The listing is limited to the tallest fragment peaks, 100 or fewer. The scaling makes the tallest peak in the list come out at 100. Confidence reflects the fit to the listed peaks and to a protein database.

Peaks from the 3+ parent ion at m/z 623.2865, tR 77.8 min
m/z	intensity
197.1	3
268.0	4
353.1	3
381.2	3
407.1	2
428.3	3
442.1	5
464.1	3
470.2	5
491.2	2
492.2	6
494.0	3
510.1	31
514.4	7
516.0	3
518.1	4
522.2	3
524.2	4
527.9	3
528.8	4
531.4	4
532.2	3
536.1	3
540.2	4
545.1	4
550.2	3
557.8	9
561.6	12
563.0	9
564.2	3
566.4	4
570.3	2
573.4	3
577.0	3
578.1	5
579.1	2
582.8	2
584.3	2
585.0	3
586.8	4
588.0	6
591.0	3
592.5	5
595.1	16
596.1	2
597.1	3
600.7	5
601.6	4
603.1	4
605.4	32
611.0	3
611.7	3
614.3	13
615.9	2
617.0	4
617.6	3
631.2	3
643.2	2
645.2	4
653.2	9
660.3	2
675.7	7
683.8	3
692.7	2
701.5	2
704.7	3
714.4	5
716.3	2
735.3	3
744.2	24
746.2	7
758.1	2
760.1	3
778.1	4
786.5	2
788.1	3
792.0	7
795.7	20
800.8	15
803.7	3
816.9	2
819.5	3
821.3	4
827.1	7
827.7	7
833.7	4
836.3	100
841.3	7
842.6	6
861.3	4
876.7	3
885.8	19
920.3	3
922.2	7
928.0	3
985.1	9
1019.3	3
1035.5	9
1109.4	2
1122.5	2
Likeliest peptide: PVALHLDHGSYDGC[+125.0477]MK (confidence 0.99)
Formula: C81H122N22O25S2
Calculated mass: 1866.8393 Da
Error: -0.9 ppm
Matched intensity: 40%
Bond coverage: 10 of 15
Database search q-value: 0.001
Specificity: one end was not made by the enzyme
Peak assignments:
y4: 563.0
y8: 985.1
y9 2+ +H: 561.6
y12 2+ +HLD: 744.2
y13 2+ +L: 800.8
y14 2+ +A: 836.3
y14 3+: 557.8
y15 2+ +V: 885.8
b3 +PVA: 268.0
b4 +L: 381.2
b5 +H: 518.1
b6 +L: 631.2
b7 +D: 746.2
b12 2+: 653.2
b14 2+ +GC[+125.0477]: 795.7
y4 M+1: 564.2

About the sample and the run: Digested with trypsin. These are CID spectra acquired on Orbitrap Fusion Lumos. The fragment scans are low resolution (about ±0.5 m/z).